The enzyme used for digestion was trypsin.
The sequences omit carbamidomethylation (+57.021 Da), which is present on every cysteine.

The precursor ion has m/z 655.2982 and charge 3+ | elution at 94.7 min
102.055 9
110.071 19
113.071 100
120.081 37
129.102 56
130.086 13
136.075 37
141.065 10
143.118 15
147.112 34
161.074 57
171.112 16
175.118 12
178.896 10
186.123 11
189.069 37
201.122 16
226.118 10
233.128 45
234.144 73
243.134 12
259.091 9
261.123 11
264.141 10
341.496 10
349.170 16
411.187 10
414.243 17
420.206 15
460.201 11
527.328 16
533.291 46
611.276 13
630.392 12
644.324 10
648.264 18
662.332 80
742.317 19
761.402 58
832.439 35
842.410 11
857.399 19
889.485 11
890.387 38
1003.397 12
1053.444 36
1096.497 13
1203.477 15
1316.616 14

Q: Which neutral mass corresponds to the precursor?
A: Mass (neutral) 1962.873 Da, computed as (m/z − 1.00728) × 3.

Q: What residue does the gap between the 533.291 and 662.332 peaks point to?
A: Spacing 129.041 -> glutamate (E), residue mass 129.043.

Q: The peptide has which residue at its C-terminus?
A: Lysine, written K.

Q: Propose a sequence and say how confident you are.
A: GMEDKSPEEEAVELADSK
Assignment confidence: high, 99%
Also possible: -

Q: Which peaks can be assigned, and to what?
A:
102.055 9 imm. E
110.071 19 n/a
113.071 100 n/a
120.081 37 n/a
129.102 56 y(1)-H2O+
130.086 13 y(1)-NH3+
136.075 37 n/a
141.065 10 n/a
143.118 15 internal AV-CO
147.112 34 y(1)+
161.074 57 a(2)+
171.112 16 internal AV
175.118 12 n/a
178.896 10 n/a
186.123 11 n/a
189.069 37 b(2)+
201.122 16 n/a
226.118 10 n/a
233.128 45 n/a
234.144 73 y(2)+
243.134 12 internal EL
259.091 9 internal EE
261.123 11 n/a
264.141 10 n/a
341.496 10 n/a
349.170 16 y(3)+
411.187 10 n/a
414.243 17 n/a
420.206 15 y(4)+
460.201 11 internal EDKS
527.328 16 n/a
533.291 46 y(5)+
611.276 13 n/a
630.392 12 n/a
644.324 10 y(6)-H2O+
648.264 18 b(6)+
662.332 80 y(6)+
742.317 19 n/a
761.402 58 y(7)+
832.439 35 y(8)+
842.410 11 n/a
857.399 19 n/a
889.485 11 n/a
890.387 38 n/a
1003.397 12 b(9)+
1053.444 36 n/a
1096.497 13 n/a
1203.477 15 b(11)+
1316.616 14 y(12)+